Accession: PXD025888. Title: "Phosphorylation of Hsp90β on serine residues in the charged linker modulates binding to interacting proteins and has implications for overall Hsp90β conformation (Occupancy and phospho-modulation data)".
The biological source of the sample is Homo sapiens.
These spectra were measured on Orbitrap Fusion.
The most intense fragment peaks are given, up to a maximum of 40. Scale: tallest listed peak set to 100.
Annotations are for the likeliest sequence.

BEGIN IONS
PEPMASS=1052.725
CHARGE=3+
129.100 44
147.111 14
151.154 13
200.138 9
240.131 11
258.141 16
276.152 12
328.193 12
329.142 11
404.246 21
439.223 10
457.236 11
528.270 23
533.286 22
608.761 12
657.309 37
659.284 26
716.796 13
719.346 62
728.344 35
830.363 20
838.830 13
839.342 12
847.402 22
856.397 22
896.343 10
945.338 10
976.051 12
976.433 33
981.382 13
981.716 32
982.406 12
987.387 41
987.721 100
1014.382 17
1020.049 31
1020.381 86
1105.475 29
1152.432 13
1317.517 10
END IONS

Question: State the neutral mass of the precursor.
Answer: 3155.153 Da; that is (m/z − 1.00728) times 3.

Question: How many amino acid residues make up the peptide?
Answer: Residue count: 26.

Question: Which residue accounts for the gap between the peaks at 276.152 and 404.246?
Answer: Peak-to-peak difference 128.094; matches lysine (K), residue mass 128.095.

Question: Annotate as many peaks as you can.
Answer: [(1020.381, "p-H3PO4^3 isotope"), (719.346, "y6"), (129.100, "y1-H2O"), (657.309, "b6"), (728.344, "b7"), (976.433, "y8"), (1020.049, "p-H3PO4^3"), (1105.475, "y9"), (659.284, "y11-H3PO4^2"), (528.270, "b5"), (533.286, "y4"), (847.402, "y7"), (856.397, "b8"), (404.246, "y3"), (830.363, "y7-NH3"), (258.141, "y2-H2O"), (147.111, "y1"), (716.796, "y12-H3PO4^2"), (1152.432, "b10"), (838.830, "y14-H3PO4^2"), (328.193, "b3"), (608.761, "y10-H2O^2"), (276.152, "y2"), (839.342, "y14-H3PO4^2 isotope"), (457.236, "b4"), (329.142, "internal-AQE"), (896.343, "y15-H3PO4^2"), (945.338, "y15^2"), (439.223, "b4-H2O"), (200.138, "b2")]

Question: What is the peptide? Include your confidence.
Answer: KAQEAEAQS[Phospho]EDDDEDT[Phospho]EEEQGEEKEK
Reliability: 0.99

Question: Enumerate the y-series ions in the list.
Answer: y1, y2, y3, y4, y6, y7, y8, y9 and y15.

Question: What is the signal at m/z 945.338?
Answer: m/z 945.338, ion y15^2, the last 15 residues (DDEDTEEEQGEEKEK), charge 2+.

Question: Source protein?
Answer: Nucleolar MIF4G domain-containing protein 1 (NOM1, Q5C9Z4), residues 272 to 297.

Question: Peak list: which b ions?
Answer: b2, b3, b4, b5, b6, b7, b8 and b10.